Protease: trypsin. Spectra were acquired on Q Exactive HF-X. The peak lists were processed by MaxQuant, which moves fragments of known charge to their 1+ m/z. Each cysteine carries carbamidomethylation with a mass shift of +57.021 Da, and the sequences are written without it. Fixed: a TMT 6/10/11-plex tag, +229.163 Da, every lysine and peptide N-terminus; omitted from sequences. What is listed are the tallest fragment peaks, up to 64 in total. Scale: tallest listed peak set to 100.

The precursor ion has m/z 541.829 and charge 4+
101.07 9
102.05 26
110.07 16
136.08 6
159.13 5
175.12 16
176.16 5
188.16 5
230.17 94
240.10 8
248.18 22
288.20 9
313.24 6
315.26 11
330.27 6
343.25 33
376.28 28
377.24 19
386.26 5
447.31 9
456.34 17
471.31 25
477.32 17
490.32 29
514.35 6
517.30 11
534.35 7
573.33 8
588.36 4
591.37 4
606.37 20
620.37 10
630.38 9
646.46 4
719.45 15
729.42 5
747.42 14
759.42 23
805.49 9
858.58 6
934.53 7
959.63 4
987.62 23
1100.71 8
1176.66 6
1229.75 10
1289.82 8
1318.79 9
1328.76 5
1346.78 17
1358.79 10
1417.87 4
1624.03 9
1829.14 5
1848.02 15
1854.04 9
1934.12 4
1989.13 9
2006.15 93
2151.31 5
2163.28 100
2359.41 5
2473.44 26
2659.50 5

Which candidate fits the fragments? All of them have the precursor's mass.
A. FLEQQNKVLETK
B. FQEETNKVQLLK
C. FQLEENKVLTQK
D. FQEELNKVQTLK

Option A, FLEQQNKVLETK. Ion types: b and y; matched: 10 for A, 2 for B, 4 for C and 2 for D.

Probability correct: 99%
Matched peaks:
101.07 → immonium Q
102.05 → immonium E
230.17 → cleaved tag
376.28 → y1+
377.24 → b1+
477.32 → y2+
490.32 → b2+
588.36 → y3-H2O+
591.37 → a3+
606.37 → y3+
719.45 → y4+
729.42 → b4-H2O+
747.42 → b4+
1289.82 → y7+
1318.79 → a7+
1346.78 → b7+
1417.87 → y8+